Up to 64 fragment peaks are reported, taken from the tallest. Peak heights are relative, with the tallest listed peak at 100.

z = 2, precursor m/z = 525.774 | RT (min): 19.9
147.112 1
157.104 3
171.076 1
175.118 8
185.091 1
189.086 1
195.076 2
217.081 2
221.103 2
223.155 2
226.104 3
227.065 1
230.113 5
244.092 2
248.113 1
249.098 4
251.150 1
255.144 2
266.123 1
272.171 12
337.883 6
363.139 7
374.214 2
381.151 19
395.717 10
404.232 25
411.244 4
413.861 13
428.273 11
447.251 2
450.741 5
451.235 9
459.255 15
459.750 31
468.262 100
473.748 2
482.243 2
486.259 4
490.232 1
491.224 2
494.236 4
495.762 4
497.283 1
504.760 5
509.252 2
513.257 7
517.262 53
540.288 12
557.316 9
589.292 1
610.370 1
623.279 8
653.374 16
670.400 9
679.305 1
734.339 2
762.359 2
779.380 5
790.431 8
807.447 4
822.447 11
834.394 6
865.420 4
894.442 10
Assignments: 175.12 y1, 223.16 int(HI-28), 227.07 b2-17, 244.09 b2, 251.15 int(HI), 255.14 y2-17, 266.12 int(QH), 272.17 y2, 363.14 b3-18, 381.15 b3, 395.72 y6-17(2+), 404.23 y6(2+), 411.24 y3-17, 428.27 y3, 459.26 y7-18(2+), 459.75 y7-17(2+), 468.26 y7(2+), 494.24 b4, 517.26 prec-17(2+), 540.29 y4-17, 557.32 y4, 623.28 b5, 653.37 y5-17, 670.40 y5, 762.36 b6-17, 779.38 b6, 790.43 y6-17
Potential peptides:
1. DQHIERPR - high
Chemical formula: C43H71N17O14
Calculated monoisotopic mass: 1049.5366 Da
From protein: DEAD-box ATP-dependent RNA helicase 52 (RH52, Q9M2F9)
Observed mass: 1049.533 Da

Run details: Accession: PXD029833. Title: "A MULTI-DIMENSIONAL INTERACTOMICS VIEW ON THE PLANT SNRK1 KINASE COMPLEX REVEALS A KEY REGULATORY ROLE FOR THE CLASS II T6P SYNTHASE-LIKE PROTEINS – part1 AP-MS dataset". Sample: Arabidopsis thaliana. The enzyme used for digestion was trypsin.